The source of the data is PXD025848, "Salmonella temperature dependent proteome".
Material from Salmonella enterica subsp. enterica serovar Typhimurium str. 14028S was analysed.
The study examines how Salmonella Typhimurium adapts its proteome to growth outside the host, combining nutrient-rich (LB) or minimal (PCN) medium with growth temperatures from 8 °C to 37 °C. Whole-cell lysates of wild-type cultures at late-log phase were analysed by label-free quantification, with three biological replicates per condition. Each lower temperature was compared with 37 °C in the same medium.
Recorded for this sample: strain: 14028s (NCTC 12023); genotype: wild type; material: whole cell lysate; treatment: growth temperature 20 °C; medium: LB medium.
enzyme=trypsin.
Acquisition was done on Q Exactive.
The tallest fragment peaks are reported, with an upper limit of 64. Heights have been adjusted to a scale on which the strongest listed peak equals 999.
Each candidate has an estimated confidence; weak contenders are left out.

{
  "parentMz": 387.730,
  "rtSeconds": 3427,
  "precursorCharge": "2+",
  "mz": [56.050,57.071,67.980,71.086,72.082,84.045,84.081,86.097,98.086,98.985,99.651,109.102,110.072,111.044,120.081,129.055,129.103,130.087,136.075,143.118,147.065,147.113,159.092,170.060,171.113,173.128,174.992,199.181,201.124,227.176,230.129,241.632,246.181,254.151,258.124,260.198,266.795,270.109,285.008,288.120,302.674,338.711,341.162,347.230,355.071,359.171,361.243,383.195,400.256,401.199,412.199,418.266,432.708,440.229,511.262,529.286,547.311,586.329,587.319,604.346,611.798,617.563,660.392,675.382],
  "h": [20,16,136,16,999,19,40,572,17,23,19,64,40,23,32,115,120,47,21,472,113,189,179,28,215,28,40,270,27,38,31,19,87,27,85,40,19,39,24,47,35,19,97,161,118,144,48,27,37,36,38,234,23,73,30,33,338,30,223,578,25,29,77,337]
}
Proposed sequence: VAWATVK - near certain
Mods: none
Formula: C37H59N9O9
Monoisotopic mass: 773.4436 Da
Intensity explained: 61%
Backbone bonds with an ion: 6 of 6
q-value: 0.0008
From protein: Cation transport regulator (chaB, A0A0F6B265)
Residues: 55-61
What each peak is:
* 72.082 = imm V
* 84.081 = imm K-NH3
* 129.103 = y1-H2O
* 130.087 = y1-NH3
* 143.118 = a2
* 147.113 = y1
* 159.092 = imm W
* 171.113 = b2
* 201.124 = y4-NH3++
* 230.129 = int. AW-CO
* 246.181 = y2
* 258.124 = int. AW
* 302.674 = y5++
* 341.162 = int. WAT-H2O
* 347.230 = y3
* 359.171 = int. WAT
* 400.256 = y4-H2O
* 418.266 = y4
* 511.262 = b5-H2O
* 587.319 = y5-NH3
* 604.346 = y5
* 675.382 = y6